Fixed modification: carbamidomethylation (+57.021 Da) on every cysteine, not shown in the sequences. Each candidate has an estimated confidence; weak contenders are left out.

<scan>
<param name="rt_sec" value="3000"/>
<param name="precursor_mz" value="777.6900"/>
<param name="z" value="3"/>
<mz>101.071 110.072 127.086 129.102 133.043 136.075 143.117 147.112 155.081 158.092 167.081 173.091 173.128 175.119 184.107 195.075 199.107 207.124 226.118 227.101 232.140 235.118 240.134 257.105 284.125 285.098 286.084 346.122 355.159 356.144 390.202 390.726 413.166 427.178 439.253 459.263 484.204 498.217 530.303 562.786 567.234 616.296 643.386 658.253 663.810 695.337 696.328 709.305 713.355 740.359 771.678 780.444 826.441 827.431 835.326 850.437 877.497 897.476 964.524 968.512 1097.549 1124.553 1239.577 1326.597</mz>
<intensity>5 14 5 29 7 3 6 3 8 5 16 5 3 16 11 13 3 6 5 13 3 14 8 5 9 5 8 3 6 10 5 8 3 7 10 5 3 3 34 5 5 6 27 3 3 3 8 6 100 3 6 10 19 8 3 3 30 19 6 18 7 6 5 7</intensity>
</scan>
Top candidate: [+43.0058]-QMEKDETVSDCSPHIANIGR as its M+1 isotope
Certainty: 0.90
Modified residues: carbamylation on the N-terminus
Explained intensity: 55%
Bonds covered: 12 of 19
Taxon: Homo sapiens
Neutral mass: 2330.048 Da (M+1 peak)
Stretches of unproven order: Q1-T7, N17-I18
Identified fragments: 101.071 = imm(Q), 110.072 = imm(H), 133.043 = imm(C(cam)), 158.092 = y1-NH3, 175.119 = y1, 207.124 = internal PH-CO, 232.140 = y2, 235.118 = internal PH, 285.098 = b2-H2O, 286.084 = b2-NH3, 346.122 = internal DET, 390.726 = y7++, 439.253 = y8++, 459.263 = y4, 530.303 = y5, 562.786 = y10++, 643.386 = y6, 658.253 = b5-NH3, 663.810 = y12++, 713.355 = y13++, 771.678 = parent-NH3+++, 780.444 = y7, 835.326 = b14-H2O++, 877.497 = y8, 964.524 = y9, 1124.553 = y10, 1239.577 = y11, 1326.597 = y12

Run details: The sample originates from Homo sapiens. The study maps proteome changes in primary human peripheral blood mononuclear cells upon inflammatory stimulation and subsequent dexamethasone treatment. This dataset holds the cytoplasmic protein fraction of untreated control cells from three donors, each analysed as four subsamples with two runs each. Sample details: material: peripheral blood mononuclear cells; treatment: untreated control; extract: cytoplasmic proteins; method: LC-MS/MS, Q Exactive. The protease here was trypsin. How were the ions fragmented? By HCD.